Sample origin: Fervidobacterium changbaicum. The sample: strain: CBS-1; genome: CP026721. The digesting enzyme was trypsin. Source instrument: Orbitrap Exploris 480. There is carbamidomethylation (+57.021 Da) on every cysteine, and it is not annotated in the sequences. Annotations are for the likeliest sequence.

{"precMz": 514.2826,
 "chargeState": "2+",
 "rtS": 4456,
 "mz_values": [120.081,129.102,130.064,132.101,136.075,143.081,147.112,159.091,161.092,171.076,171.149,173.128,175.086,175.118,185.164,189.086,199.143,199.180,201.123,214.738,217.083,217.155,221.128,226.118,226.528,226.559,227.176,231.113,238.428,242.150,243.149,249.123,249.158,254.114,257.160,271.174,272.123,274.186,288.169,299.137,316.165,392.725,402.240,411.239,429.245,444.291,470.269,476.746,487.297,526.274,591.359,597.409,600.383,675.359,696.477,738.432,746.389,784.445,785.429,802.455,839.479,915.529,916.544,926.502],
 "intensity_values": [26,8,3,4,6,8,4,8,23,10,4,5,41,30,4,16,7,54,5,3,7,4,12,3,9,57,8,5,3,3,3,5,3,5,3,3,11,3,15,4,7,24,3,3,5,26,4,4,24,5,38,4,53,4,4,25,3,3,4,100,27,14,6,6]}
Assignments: y1+ +R 175.118, y4+ +GVL 444.291, y5+ +F 591.359, y6+ +F 738.432, y7+ +T 839.479, y8+ +S 926.502, b2+ +TS 189.086, y2-NH3+ 271.174, y7-H2O++ 411.239, b2-H2O+ 171.076, b3-H2O+ 272.123, a2+ 161.092, imm. F 120.081
Possible identities:
  TSTFFGVLR - 99%
Modified residues: none; Formula: C48H74N12O13; Calculated monoisotopic mass: 1026.5498 Da; Backbone bonds with an ion: 6 of 8; Source protein: Glycine--tRNA ligase alpha subunit (glyQ, A0ABX5QR10); Location: 36-44; Protein's organism: Fervidobacterium changbaicum; Measured neutral mass: 1026.551 Da; Termini: one end was not made by the enzyme; Stretches of unproven order: G6-L8